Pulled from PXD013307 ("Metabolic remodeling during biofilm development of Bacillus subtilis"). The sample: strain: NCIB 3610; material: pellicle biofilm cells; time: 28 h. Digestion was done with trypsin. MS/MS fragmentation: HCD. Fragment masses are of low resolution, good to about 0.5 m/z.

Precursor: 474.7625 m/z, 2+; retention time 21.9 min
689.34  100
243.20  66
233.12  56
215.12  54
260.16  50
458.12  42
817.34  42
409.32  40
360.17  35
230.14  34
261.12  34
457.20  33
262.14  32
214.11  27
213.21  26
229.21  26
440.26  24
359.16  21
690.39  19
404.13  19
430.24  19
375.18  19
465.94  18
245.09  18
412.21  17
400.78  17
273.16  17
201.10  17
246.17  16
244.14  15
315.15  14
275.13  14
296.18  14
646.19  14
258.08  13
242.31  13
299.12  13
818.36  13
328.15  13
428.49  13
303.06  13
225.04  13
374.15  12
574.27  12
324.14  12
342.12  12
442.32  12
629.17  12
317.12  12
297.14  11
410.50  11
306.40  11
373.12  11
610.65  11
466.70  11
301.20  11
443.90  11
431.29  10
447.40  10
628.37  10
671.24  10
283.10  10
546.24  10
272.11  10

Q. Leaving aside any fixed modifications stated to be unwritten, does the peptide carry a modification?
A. No, none.

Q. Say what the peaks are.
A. y3 +LLK (373.12); y5 +NS (574.27); y6 +D (689.34); y7 +K (817.34); y7++ (409.32); b3 +MKD (375.18); y4-H2O (442.32); b2-NH3 or y2-NH3 (243.20); y2 or b2 (260.16); parent-H2O++ (465.94); y6 isotope (690.39); y7 isotope (818.36)

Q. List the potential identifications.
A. MKDNSLLK 0.98

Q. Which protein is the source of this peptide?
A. Uncharacterized protein YqhY (yqhY, P54519), residues 1 to 8.

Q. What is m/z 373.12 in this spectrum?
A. The identity of the m/z 373.12 peak is y3: the last 3 residues (LLK), charge 1+.